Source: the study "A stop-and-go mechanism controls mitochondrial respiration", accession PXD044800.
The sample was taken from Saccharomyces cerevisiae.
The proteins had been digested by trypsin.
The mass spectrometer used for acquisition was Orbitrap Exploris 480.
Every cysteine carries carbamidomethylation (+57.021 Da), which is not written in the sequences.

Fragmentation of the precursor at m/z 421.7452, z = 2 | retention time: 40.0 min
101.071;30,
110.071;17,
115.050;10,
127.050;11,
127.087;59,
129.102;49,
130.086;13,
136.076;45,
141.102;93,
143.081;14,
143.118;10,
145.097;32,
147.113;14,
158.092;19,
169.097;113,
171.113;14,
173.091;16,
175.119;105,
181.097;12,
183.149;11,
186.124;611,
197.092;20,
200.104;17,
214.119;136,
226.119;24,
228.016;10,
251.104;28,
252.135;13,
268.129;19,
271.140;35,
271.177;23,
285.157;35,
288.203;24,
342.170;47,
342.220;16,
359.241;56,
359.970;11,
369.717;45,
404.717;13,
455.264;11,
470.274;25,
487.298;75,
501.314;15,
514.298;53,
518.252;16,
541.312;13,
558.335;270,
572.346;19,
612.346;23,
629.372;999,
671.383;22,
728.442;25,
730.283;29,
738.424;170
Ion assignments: 629.37 -> y6 | 186.12 -> a2 | 558.34 -> y5 | 214.12 -> b2 | 175.12 -> y1 | 487.30 -> y4 | 359.24 -> y3 | 285.16 -> b3 | 271.14 -> AAQ internal | 101.07 -> immonium Q | 728.44 -> y7 | 470.27 -> y4-NH3 | 288.20 -> y2 | 271.18 -> y2-NH3 | 612.35 -> y6-NH3 | 197.09 -> b2-NH3 | 268.13 -> b3-NH3 | 158.09 -> y1-NH3 | 200.10 -> AQ internal | 171.11 -> VA internal | 143.08 -> AA internal | 541.31 -> y5-NH3 | 143.12 -> VA-CO internal
Leading candidate: NVAAQAIR
Probability correct: 99%
Other contenders: none found
Mods: none; Theoretical neutral mass: 841.4770 Da; Share of listed intensity explained: 71%; Cleavages seen: 7 of 7; Organism: Saccharomyces cerevisiae; Precursor neutral mass: 841.476 Da; Termini: one end was not made by the enzyme